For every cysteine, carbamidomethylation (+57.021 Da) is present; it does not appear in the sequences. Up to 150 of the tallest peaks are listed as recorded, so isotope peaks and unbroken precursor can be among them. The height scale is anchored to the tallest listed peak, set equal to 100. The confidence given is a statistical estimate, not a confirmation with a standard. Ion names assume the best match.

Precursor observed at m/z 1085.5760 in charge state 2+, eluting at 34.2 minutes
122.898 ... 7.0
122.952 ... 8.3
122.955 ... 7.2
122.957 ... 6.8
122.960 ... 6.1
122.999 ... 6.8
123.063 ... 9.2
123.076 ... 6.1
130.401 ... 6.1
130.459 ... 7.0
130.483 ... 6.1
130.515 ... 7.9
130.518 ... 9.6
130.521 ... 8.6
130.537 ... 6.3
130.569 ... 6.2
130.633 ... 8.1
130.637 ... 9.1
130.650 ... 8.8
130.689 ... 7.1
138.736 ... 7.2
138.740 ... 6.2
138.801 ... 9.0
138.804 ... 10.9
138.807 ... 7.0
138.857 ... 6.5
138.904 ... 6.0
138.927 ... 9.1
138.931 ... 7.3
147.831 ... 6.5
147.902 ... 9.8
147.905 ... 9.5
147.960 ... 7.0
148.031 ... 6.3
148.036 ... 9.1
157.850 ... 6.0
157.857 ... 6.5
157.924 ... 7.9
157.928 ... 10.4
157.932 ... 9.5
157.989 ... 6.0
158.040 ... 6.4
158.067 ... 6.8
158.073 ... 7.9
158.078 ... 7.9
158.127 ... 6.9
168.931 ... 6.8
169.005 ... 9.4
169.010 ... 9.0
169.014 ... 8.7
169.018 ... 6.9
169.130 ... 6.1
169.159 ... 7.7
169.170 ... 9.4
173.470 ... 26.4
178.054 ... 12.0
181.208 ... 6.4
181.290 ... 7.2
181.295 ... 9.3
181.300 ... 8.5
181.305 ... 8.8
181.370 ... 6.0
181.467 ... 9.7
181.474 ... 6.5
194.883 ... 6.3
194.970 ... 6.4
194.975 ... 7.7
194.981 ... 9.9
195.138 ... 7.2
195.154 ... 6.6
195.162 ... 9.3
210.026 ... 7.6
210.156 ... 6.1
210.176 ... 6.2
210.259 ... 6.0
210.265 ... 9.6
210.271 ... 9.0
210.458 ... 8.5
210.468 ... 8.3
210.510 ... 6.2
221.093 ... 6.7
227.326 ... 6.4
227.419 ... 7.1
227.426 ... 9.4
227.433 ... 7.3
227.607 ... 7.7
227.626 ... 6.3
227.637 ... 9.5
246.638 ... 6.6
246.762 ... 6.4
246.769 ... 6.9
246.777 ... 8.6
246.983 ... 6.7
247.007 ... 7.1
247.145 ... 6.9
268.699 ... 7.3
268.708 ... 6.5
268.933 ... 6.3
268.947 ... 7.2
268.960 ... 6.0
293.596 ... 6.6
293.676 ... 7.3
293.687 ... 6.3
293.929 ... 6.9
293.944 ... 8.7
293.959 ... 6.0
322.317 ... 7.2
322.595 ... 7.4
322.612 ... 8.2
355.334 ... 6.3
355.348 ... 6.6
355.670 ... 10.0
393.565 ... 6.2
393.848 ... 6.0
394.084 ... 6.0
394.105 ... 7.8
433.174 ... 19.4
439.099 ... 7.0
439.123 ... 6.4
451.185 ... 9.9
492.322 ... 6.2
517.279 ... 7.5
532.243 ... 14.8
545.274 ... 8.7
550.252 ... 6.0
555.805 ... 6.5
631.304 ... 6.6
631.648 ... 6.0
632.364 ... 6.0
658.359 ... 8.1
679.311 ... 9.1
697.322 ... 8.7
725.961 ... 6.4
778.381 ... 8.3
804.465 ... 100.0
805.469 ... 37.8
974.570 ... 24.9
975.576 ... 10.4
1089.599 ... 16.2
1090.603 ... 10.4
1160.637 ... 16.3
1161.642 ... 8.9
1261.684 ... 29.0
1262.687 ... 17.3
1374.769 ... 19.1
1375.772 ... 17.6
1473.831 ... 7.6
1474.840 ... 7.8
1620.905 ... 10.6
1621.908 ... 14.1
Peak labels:
  804.465 y(7)
  805.469 y(7) isotope
  1261.684 y(12)
  974.570 y(9)
  433.174 b(4)-H2O
  1374.769 y(13)
  1375.772 y(13) isotope
  1262.687 y(12) isotope
  1160.637 y(11)
  1089.599 y(10)
  532.243 b(5)-H2O
  1621.908 y(15) isotope
  1620.905 y(15)
  1090.603 y(10) isotope
  975.576 y(9) isotope
  451.185 b(4)
  679.311 b(6)-H2O
  1161.642 y(11) isotope
  697.322 b(6)
  545.274 int PYNGL
  778.381 b(7)-H2O
  658.359 int PYNGLI
  1474.840 y(14) isotope
  1473.831 y(14)
  221.093 b(2)
  550.252 b(5)
Ranked matches:
  GYETVFVITADGIPYNGLIK (99%)
Modified residues: none
Elemental formula: C102H156N22O30
Theoretical neutral mass: 2169.1358 Da
Mass error: +0.8 ppm
Share of listed intensity explained: 32%
Cleavages seen: 10 of 19
Protein: Hypothetical (Diheme) protein (KsCSTR_07890, Q1PZE6)
Observed mass: 2169.137 Da
Order not fixed by the main ion series: G1-Y2, E3-T4, G12-I13, P14-K20

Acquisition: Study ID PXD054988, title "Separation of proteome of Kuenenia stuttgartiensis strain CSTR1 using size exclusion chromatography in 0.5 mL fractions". Species sampled: Candidatus Kuenenia stuttgartensis. Experimental condition: run type: fraction series; strain: CSTR1; material: cell extract; extract: size exclusion fraction F4 (0.5 mL); fraction: F4. Enzyme used for proteolysis: trypsin. Tandem mass spectra were obtained on Orbitrap Fusion by means of HCD fragmentation.